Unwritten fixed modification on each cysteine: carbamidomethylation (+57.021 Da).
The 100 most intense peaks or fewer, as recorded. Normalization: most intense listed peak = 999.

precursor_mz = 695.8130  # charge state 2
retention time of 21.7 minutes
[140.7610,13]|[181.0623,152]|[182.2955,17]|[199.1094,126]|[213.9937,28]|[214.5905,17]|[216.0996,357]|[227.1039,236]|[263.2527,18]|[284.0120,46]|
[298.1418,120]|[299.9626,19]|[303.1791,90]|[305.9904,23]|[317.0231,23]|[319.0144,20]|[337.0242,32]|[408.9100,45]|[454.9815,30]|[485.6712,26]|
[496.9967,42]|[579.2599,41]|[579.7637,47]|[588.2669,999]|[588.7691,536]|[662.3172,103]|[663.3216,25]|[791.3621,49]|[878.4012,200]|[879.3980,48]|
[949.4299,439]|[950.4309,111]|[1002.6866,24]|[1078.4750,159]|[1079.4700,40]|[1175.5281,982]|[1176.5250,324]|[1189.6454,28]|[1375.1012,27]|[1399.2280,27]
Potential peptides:
#1 SQPEASETEEQR 0.99
Modified residues: none | Error: +7.6 ppm | Protein match: Centrosomal protein of 72 kDa (CEP72, Q9P209) | Taxon: Homo sapiens | Measured neutral mass: 1389.611 Da
Peak annotations: 199.1094 is int(PE-CO) | 216.0996 is b2 | 227.1039 is int(PE) | 298.1418 is int(PEA) | 303.1791 is y2 | 579.2599 is y10-H2O^2 | 579.7637 is y10-H2O^2 iso1 | 588.2669 is y10^2 | 588.7691 is y10^2 iso1 | 662.3172 is y5 | 663.3216 is y5 iso1 | 791.3621 is y6 | 878.4012 is y7 | 879.3980 is y7 iso1 | 949.4299 is y8 | 950.4309 is y8 iso1 | 1078.4750 is y9 | 1079.4700 is y9 iso1 | 1175.5281 is y10 | 1176.5250 is y10 iso1

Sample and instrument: Species: Homo sapiens. MS2 fragmentation method: HCD.